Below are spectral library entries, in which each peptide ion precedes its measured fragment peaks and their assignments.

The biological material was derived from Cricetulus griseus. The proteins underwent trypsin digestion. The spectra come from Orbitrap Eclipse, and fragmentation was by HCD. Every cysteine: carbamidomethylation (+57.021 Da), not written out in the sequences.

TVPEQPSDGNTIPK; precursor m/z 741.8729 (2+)
641.815   100 [y12++]
928.470   86 [y9]
941.483   62
355.161   59 [internal PEQ]
244.164   56 [y2]
227.102   35 [internal PE]
173.128   28 [a2]
1039.480   23
1282.623   21 [y12]
519.764   19 [y10-H2O++]
199.107   13 [internal PE-CO]
1056.521   13 [y10]
556.344   12
299.062   11
633.306   10 [y12-NH3++]
685.313   10
471.249   10
1283.610   10
629.371   9 [y6]
525.241   9
667.310   9
201.123   8 [b2]
844.434   8
1028.519   8
716.374   8
1021.455   7
733.366   7 [p-NH3++]
1142.562   7
724.345   7
1185.581   6 [y11]
281.050   6
543.249   6
654.274   6 [internal PEQPSD]
226.155   6 [y2-H2O]
438.209   6
359.028   6
1085.534   6
244.131   5
275.172   5
554.223   5
412.157   5
831.420   5 [y8]
926.386   5
327.166   4
507.227   4
668.285   4
787.412   4
388.255   4
795.368   4
813.378   4
657.324   4
344.181   4
314.180   4
515.257   3
480.212   3
415.034   3
528.761   3 [y10++]
428.225   3
676.817   3
714.361   3
629.252   3
355.075   3
624.284   3
678.326   3
778.340   3
430.170   3
464.740   3 [y9++]
271.390   3
241.094   3
890.331   3
221.085   3
282.049   3
541.299   3
229.093   2
228.134   2
723.375   2
175.119   2
454.692   2
598.283   2
497.245   2
201.088   2
719.272   2
258.108   2 [internal EQ]
186.126   2
204.591   2
396.823   2
Chance of being right: 99%

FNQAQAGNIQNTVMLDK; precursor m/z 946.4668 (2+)
1303.622   100
1304.588   72
1232.630   64 [y11]
1375.599   52
1156.498   45
1374.599   40
390.176   35 [b3]
506.263   35 [y4]
1027.459   34
1431.726   32 [y13]
1155.501   32
1026.449   31
1502.756   29 [y14]
1302.572   29
948.478   28 [y8]
1504.642   28
461.212   26 [b4]
258.108   24
1414.721   23 [y13-NH3]
245.076   22
820.425   22 [y7]
1503.715   22
375.224   18 [y3]
442.274   18
911.428   18
1373.597   18
243.108   17 [internal AGN]
175.118   16
1432.747   15
262.119   15 [b2]
516.202   14
798.403   14
1376.644   14
1061.587   14 [y9]
174.161   13
262.145   13 [y2]
1175.626   12 [y10]
589.269   12 [b5]
660.316   12 [b6]
931.466   11 [y8-NH3]
373.154   11 [b3-NH3]
605.340   11 [y5]
1154.522   11
444.195   10 [b4-NH3]
374.122   10
910.440   10
875.442   10
797.387   10
706.391   10 [y6]
387.154   10
1158.530   10
200.105   10
288.206   10
1505.693   9
445.159   9
588.246   9
458.299   9
1025.460   9
1139.509   9
342.140   8
1286.631   8 [y12-NH3]
710.362   7
452.274   7
259.115   7
442.210   7
796.385   7
428.152   7
929.451   7
416.193   7
572.250   7 [b5-NH3]
806.903   7 [y15-H2O++]
314.147   7 [internal NQA]
643.292   7 [b6-NH3]
930.487   7 [y8-H2O]
1029.490   6
1268.615   6
388.152   6
1137.532   6
1215.603   6 [y11-NH3]
279.146   6
937.953   6 [p-NH3++]
201.088   6
587.237   6
1486.724   6
359.159   6
937.439   6
472.181   6
799.387   6
707.367   6 [y13-H2O++]
1062.571   6
199.108   6
328.164   6 [internal QAQ]
311.137   6
217.082   6
1138.503   6
451.270   6
1287.594   6 [b12]
581.317   6
949.509   5
1485.745   5 [y14-NH3]
Chance of being right: 99%

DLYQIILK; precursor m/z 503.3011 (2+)
201.123   100 [a2]
299.061   84
777.485   44 [y6]
415.035   43
136.075   32 [Imm-Y]
149.044   29
281.051   28
167.055   26
359.027   17
344.976   17
292.129   16
405.213   15 [internal LYQ]
229.118   13 [b2]
614.422   13 [y5]
147.112   13 [y1]
486.363   12 [y4]
221.083   10
260.196   10 [y2]
518.297   10 [internal LYQI]
239.094   8
373.278   8 [y3]
597.400   7 [y5-NH3]
129.102   7 [y1-H2O]
341.015   7
120.080   6
130.086   6 [y1-NH3]
183.113   5
181.097   4
649.393   3
242.149   3
355.232   3 [internal QII]
141.102   3
299.017   3
110.071   3
596.410   3
156.102   3
389.246   2 [y6++]
415.103   2
201.147   2
199.180   2
167.072   2
173.128   2
201.098   2
339.091   2
249.159   2
423.104   2
326.964   2
299.105   2
233.165   2
490.309   2
346.176   2
380.734   2 [y6-NH3++]
299.027   2
631.384   2
227.175   2
520.239   2 [b4]
283.031   2
201.104   2
392.183   2 [b3]
137.089   2
407.269   1
997.363   1
149.057   1
744.372   1
145.769   1
Chance of being right: 99%

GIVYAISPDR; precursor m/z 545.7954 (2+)
632.397   100
731.466   77
519.313   52
802.497   50
903.543   50
537.785   42
270.144   39
433.242   38 [b4]
159.113   38
187.108   37
658.349   37 [y6]
143.118   37 [a2]
129.102   35
443.276   28
147.113   27
319.199   27
764.390   26
774.447   26
173.092   25
990.581   24
821.419   24 [y7]
171.113   23 [b2]
201.123   20
136.075   20 [Imm-Y]
359.192   20
155.081   19
549.303   19
145.097   18
474.234   17 [y4]
270.179   16 [b3]
175.119   16 [y1]
845.450   14
536.288   14
477.781   13
587.318   13 [y5]
992.526   13
173.128   13
305.182   13
371.224   13
877.480   13
254.150   12
646.390   12
286.141   12
962.919   11
117.101   11
242.151   11
176.639   11
141.102   10
272.161   10
270.109   10
Chance of being right: 99%